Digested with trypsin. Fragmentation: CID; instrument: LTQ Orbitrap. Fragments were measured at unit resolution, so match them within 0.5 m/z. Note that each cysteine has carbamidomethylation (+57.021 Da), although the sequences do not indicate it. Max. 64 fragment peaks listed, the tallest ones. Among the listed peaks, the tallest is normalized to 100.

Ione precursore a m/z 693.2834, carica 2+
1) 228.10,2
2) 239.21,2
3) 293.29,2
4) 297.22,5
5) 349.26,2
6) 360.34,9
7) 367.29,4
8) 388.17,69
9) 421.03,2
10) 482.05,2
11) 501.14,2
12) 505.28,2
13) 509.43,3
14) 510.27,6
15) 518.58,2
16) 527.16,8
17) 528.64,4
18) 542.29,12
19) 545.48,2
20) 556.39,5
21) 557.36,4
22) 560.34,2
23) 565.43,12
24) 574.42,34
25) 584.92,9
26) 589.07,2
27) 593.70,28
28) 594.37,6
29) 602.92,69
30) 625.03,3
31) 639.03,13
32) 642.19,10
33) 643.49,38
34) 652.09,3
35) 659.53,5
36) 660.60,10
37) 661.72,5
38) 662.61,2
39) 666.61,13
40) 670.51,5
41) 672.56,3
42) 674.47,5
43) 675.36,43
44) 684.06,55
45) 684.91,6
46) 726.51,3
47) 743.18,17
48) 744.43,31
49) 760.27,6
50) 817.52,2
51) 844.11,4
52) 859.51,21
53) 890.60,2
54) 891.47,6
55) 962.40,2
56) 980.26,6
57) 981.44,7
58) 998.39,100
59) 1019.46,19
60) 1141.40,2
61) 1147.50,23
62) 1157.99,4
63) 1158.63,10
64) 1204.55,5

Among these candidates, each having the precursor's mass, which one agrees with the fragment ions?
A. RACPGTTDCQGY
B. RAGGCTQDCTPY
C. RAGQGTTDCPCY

A, RACPGTTDCQGY.

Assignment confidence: 99%
Interpreted peaks:
* 239.21 = y2
* 367.29 = y3
* 527.16 = y4
* 642.19 = y5
* 743.18 = y6
* 998.39 = y9
* 1158.63 = y10
* 228.10 = b2
* 388.17 = b3
* 542.29 = b5
* 643.49 = b6
* 744.43 = b7
* 859.51 = b8
* 1019.46 = b9
* 1147.50 = b10
* 574.42 = b10(2+)
* 1204.55 = b11
* 602.92 = b11(2+)
* 349.26 = y3-H2O
* 981.44 = y9-NH3
* 1141.40 = y10-NH3
* 565.43 = b10-H2O(2+)
* 360.34 = a3
* 684.06 = parent-H2O(2+)